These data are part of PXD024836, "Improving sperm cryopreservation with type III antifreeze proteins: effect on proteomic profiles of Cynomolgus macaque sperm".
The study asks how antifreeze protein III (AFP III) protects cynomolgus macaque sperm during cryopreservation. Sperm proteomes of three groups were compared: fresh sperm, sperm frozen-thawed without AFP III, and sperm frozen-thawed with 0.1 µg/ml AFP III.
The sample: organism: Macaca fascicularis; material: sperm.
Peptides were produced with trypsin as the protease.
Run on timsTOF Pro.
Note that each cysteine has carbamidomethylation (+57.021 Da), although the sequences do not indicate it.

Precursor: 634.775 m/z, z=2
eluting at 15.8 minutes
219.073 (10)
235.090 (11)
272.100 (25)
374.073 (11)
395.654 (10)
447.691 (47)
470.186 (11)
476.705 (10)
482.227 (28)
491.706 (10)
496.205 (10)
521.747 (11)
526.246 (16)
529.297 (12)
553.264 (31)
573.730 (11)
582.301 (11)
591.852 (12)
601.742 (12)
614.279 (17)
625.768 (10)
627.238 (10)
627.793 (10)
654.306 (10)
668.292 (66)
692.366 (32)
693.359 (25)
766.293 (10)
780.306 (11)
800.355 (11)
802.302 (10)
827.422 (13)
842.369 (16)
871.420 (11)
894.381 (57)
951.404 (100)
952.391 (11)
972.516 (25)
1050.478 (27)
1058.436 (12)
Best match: SMVGPEDAGSYR [almost certain, 99%]
PTMs: none; Calculated monoisotopic mass: 1267.5503 Da; Order not shown by the fragments: S1-M2, P5-E6, G9-R12
Fragment annotation: 951.404 y9; 668.292 y6; 894.381 y8; 447.691 y8^2; 553.264 y5; 482.227 y4; 1050.478 y10; 780.306 y7-NH3; 625.768 precursor-H2O^2; 219.073 b2